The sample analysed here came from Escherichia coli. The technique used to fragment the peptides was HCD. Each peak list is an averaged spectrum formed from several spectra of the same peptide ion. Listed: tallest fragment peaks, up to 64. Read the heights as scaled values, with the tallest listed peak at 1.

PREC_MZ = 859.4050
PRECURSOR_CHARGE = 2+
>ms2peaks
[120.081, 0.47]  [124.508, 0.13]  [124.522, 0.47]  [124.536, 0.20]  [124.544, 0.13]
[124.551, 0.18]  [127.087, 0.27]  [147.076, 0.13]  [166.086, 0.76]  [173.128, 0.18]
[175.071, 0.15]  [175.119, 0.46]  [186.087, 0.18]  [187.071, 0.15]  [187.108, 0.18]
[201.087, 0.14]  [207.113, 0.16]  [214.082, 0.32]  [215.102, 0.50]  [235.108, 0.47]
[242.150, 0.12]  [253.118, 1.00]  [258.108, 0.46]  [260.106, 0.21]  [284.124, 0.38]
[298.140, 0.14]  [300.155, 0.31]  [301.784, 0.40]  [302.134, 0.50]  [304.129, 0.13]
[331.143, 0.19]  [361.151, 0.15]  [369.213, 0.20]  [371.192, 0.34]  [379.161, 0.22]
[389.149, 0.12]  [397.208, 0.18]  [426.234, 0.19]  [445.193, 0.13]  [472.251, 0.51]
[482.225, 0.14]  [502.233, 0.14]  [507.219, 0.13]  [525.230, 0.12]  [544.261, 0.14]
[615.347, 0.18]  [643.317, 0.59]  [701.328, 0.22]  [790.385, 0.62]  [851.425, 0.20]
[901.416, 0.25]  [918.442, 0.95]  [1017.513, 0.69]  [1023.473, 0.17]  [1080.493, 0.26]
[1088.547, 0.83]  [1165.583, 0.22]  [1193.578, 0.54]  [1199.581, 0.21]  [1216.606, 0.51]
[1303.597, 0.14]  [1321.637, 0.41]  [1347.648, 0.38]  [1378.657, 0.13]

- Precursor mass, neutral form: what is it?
  1716.795 Da, where the mass equals 2 times (m/z − 1.00728).

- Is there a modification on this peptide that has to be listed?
  No modification to report.

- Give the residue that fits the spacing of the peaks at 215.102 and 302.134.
  The step is 87.032; serine (S) has residue mass 87.032 and matches it.

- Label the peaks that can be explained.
  166.086 → y1 +F
253.118 → y2 +S
525.230 → y5 +QGS
1303.597 → y13
215.102 → b2 +VD
302.134 → b3 +S
544.261 → b5 +IE
851.425 → b8 +VAH
1023.473 → b10 +GD
1080.493 → b11 +G
1193.578 → b12 +L
1321.637 → b13 +Q
1378.657 → b14 +G
235.108 → y2-H2O
379.161 → y4-H2O
507.219 → y5-H2O
284.124 → b3-H2O
397.208 → b4-H2O
187.108 → a2
1165.583 → a12
300.155 → EVA internal
445.193 → DSIE internal
120.081 → imm F

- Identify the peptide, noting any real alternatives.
  VDSIEVAHGDGLQGSSF
Match confidence: 99%

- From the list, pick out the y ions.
  y1, y2, y5 and y13.